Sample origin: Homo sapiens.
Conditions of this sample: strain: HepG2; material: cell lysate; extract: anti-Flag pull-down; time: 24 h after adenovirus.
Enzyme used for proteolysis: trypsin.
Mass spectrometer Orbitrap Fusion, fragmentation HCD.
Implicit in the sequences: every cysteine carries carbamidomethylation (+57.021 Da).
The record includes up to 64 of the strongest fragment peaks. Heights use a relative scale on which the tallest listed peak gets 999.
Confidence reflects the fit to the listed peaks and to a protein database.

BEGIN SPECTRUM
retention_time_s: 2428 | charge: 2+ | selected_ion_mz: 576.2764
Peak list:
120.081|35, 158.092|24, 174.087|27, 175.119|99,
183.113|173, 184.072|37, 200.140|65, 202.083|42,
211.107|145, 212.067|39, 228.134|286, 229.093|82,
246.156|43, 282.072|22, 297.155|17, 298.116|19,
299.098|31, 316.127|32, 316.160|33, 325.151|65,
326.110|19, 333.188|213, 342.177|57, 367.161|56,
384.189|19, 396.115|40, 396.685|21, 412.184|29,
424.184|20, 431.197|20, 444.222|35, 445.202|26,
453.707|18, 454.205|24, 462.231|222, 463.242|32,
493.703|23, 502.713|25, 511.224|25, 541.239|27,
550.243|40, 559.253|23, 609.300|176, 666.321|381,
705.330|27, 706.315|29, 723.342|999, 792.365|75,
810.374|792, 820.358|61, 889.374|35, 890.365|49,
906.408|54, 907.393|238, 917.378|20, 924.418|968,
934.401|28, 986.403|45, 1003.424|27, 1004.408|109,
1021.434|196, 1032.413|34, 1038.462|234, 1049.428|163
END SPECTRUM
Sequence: LNNSGGFESAR (near certain)
Monoisotopic mass: 1150.5367 Da; Bonds covered: 10 of 10; Taxon: Homo sapiens; Peptide ends: one end was not made by the enzyme
Identified fragments: Imm-F at 120.081; y1-NH3 at 158.092; int(NS-CO) at 174.087; y1 at 175.119; int(NS-H2O) at 184.072; a2 at 200.140; int(NS) at 202.083; b2-NH3 at 211.107; b2 at 228.134; int(NN) at 229.093; y2 at 246.156; int(NNS-H2O) at 298.116; int(NNS) at 316.127; y3-NH3 at 316.160; b3-NH3 at 325.151; y3 at 333.188; b3 at 342.177; y8-H2O^2 at 396.685; b4-NH3 at 412.184; y4-H2O at 444.222; y4-NH3 at 445.202; y9-H2O^2 at 453.707; y4 at 462.231; y10-NH3^2 at 511.224; y5 at 609.300; y6 at 666.321; y7-H2O at 705.330; y7-NH3 at 706.315; y7 at 723.342; y8-H2O at 792.365; y8 at 810.374; b9-NH3 at 889.374; y9-NH3 at 907.393; y9 at 924.418; y10-NH3 at 1021.434; y10 at 1038.462